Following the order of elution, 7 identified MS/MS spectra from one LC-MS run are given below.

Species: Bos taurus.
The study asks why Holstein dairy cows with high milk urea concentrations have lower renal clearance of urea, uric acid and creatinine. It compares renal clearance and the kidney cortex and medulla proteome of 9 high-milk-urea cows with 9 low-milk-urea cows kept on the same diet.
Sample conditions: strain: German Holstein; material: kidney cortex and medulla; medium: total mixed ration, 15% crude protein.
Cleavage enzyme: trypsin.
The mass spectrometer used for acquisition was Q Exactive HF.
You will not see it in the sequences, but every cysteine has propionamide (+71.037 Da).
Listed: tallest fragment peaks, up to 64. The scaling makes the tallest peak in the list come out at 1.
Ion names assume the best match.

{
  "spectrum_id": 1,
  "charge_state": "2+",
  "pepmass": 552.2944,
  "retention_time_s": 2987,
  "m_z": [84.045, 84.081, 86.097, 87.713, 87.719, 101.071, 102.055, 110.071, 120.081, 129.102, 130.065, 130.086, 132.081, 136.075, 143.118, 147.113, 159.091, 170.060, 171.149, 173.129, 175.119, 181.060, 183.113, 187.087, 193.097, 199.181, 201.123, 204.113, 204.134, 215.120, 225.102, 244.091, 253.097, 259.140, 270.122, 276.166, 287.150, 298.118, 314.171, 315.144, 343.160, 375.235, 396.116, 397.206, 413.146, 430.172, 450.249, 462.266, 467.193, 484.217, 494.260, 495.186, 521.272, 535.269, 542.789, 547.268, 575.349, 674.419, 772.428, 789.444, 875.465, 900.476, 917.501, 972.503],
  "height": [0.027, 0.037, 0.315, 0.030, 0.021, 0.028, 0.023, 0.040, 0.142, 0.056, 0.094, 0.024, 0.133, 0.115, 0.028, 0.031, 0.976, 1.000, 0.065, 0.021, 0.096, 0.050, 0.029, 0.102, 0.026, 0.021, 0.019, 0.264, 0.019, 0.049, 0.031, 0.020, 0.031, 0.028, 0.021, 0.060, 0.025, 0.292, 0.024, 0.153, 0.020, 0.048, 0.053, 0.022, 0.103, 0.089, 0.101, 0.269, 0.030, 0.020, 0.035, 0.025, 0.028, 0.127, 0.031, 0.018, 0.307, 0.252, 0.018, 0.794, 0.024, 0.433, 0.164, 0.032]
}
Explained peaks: 175.119 = y1 | 276.166 = y2 | 375.235 = y3 | 462.266 = y4 | 575.349 = y5 | 674.419 = y6 | 789.444 = y7 | 917.501 = y8 | 315.144 = b2 | 430.172 = b3 | 259.140 = y2-17 | 900.476 = y8-17 | 450.249 = y8-18^2+ | 298.118 = b2-17 | 413.146 = b3-17 | 287.150 = a2 | 173.129 = internal LS-28 | 183.113 = internal LS-18 | 201.123 = internal LS | 244.091 = internal QD | 343.160 = internal QDV | 84.045 = Q-17 immonium | 86.097 = L/I immonium | 101.071 = Q immonium | 159.091 = W immonium
Ranking: {"WQDVLSVTR": "confident, 99%"}
Backbone bonds with an ion: 8 of 8
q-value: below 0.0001

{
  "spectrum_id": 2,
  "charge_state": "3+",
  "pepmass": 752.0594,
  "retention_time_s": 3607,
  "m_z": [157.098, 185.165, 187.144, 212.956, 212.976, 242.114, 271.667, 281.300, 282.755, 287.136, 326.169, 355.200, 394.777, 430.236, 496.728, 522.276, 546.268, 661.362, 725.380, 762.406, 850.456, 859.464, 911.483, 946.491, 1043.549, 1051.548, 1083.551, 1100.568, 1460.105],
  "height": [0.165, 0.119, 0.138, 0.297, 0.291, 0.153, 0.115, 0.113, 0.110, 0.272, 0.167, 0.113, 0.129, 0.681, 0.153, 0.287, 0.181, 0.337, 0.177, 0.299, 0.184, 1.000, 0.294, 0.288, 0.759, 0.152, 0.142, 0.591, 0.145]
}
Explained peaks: 661.362 = y7 | 762.406 = y8 | 859.464 = y9 | 430.236 = y9^2+ | 946.491 = y10 | 1043.549 = y11 | 522.276 = y11^2+ | 1100.568 = y12 | 287.136 = b3 | 725.380 = b7 | 1083.551 = y12-17 | 242.114 = internal GPS | 326.169 = internal PDL | 355.200 = internal LGPS
Ranking: {"TGQPDLLGTGTLGPSPTGTGTLGR": "fairly confident, 90%"}
Backbone bonds with an ion: 8 of 23
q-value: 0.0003

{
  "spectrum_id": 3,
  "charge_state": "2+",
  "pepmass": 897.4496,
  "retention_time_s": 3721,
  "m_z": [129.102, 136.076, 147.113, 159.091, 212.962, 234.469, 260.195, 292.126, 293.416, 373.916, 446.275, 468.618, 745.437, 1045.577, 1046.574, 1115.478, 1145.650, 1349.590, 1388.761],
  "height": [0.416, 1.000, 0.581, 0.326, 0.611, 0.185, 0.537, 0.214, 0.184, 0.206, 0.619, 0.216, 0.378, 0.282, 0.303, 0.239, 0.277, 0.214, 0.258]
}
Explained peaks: 147.113 = y1 | 260.195 = y2 | 446.275 = y3 | 745.437 = y5 | 1045.577 = y8 | 292.126 = b3 | 129.102 = y1-18 | 136.076 = Y immonium | 159.091 = W immonium | 1046.574 = y8 M+1
Ranking: {"AGYNEDVGDKWIWLK": "fairly confident, 90%"}
Backbone bonds with an ion: 6 of 14
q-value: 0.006

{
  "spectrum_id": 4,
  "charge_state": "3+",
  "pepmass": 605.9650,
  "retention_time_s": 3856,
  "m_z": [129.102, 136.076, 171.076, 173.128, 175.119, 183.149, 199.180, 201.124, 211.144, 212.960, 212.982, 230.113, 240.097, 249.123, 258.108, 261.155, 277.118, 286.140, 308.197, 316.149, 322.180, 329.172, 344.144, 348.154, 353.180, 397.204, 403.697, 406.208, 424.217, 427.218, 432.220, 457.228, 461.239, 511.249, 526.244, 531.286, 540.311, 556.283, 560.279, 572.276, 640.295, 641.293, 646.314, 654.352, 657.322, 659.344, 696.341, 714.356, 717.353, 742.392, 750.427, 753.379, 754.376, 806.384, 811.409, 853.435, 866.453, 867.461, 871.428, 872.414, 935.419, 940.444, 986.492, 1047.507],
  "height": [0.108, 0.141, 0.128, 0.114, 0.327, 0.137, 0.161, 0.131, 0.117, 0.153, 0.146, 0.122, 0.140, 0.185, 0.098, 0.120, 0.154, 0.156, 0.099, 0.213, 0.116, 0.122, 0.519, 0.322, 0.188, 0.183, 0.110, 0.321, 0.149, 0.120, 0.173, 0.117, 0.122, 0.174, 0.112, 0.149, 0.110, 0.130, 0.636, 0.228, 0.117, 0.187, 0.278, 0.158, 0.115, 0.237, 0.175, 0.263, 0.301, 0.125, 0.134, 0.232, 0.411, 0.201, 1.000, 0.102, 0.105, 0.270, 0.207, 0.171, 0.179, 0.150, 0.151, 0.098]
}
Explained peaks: 175.119 = y1 | 556.283 = y4 | 329.172 = y5^2+ | 714.356 = y6 | 811.409 = y7 | 406.208 = y7^2+ | 940.444 = y8 | 277.118 = b2 | 348.154 = b3 | 461.239 = b4 | 696.341 = y6-18 | 397.204 = y7-18^2+ | 526.244 = y9-17^2+ | 249.123 = a2
Ranking: {"FEALVSTQEPGTFSFR": "fairly confident, 90%"}
Backbone bonds with an ion: 9 of 15
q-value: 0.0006
Probably mixed in: DHPPIPITDLADNIER, charge 3, m/z 605.98; its peaks: 531.286 = y4 | 560.279 = b5 | 646.314 = y5 | 717.353 = y6 | 986.492 = b9

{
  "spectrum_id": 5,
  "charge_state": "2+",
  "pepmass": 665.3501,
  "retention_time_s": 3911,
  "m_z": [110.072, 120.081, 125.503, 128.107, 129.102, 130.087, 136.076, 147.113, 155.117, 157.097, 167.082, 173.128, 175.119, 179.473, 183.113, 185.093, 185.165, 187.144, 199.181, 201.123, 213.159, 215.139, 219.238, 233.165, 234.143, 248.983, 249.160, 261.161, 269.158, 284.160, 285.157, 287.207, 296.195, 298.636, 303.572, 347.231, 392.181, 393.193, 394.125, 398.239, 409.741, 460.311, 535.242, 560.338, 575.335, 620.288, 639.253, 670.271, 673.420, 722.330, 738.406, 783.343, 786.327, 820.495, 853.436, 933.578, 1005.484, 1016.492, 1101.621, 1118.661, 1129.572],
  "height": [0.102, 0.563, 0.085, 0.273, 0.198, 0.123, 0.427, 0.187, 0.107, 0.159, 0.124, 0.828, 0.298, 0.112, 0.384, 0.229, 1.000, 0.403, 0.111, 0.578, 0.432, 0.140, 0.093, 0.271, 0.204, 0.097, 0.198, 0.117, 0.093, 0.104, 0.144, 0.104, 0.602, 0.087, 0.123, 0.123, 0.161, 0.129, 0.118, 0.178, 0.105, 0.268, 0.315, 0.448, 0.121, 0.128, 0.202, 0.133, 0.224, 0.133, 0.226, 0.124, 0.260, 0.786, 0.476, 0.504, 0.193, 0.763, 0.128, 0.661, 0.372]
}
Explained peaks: 147.113 = y1 | 234.143 = y2 | 347.231 = y3 | 460.311 = y4 | 575.335 = y5 | 738.406 = y6 | 853.436 = y7 | 1016.492 = y8 | 1129.572 = y9 | 201.123 = b2 | 129.102 = y1-18 | 130.087 = y1-17 | 183.113 = b2-18 | 296.195 = b3-18 | 173.128 = a2 | 392.181 = internal LYD | 394.125 = internal DYD | 136.076 = Y immonium
Ranking: {"VTLYDYDLLSK": "confident, 99%"}
Backbone bonds with an ion: 9 of 10
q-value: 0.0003
Probably mixed in: LVGQIFLGGSIVK, charge 2, m/z 665.91; its peaks: 213.159 = b2 | 398.239 = b4 | 560.338 = y6 | 673.420 = y7 | 820.495 = y8 | 933.578 = y9 | 1118.661 = y11

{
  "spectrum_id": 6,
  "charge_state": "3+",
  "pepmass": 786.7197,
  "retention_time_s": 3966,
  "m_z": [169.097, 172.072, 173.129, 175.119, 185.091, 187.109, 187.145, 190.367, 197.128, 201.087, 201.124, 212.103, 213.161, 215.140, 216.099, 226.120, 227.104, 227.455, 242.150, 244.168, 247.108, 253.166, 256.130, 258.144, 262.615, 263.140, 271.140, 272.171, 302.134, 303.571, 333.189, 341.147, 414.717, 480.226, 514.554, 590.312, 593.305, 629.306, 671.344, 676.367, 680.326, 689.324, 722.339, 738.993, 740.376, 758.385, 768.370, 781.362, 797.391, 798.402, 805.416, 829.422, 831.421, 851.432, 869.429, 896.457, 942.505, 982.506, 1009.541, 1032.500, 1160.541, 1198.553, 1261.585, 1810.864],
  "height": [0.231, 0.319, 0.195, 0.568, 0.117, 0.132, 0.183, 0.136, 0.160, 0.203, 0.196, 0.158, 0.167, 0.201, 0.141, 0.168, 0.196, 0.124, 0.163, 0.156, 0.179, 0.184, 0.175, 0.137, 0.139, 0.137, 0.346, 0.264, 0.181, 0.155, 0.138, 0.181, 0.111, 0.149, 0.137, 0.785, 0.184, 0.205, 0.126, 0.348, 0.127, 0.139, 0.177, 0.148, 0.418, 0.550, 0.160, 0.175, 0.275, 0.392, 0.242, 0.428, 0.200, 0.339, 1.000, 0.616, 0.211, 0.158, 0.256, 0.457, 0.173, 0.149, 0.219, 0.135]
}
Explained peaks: 175.119 = y1 | 333.189 = y3 | 480.226 = y4 | 593.305 = y5 | 740.376 = y6 | 869.429 = y7 | 982.506 = y8 | 1198.553 = y10 | 1032.500 = b9 | 253.166 = b2-17 | 851.432 = b8-18 | 629.306 = b11-18^2+
Ranking: {"LRPDVNSSYQDTLEFLM(ox)ASR": "fairly confident, 90%"}
Backbone bonds with an ion: 9 of 19
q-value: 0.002

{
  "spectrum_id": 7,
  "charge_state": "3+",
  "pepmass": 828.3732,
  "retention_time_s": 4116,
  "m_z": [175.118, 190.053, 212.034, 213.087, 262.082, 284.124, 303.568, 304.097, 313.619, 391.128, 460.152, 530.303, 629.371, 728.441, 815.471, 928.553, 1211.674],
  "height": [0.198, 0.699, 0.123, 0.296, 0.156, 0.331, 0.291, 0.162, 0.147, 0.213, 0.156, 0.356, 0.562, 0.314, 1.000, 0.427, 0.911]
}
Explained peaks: 175.118 = y1 | 530.303 = y4 | 629.371 = y5 | 728.441 = y6 | 815.471 = y7 | 928.553 = y8 | 1211.674 = y11 | 190.053 = b1 | 304.097 = b2 | 391.128 = b3 | 460.152 = b4-18 | 213.087 = internal PD | 284.124 = internal PDA
Ranking: {"(ac)-M(ox)NSSSSTM(ox)NEEPDALSVVNQLR": "fairly confident, 90%"}
Backbone bonds with an ion: 10 of 21
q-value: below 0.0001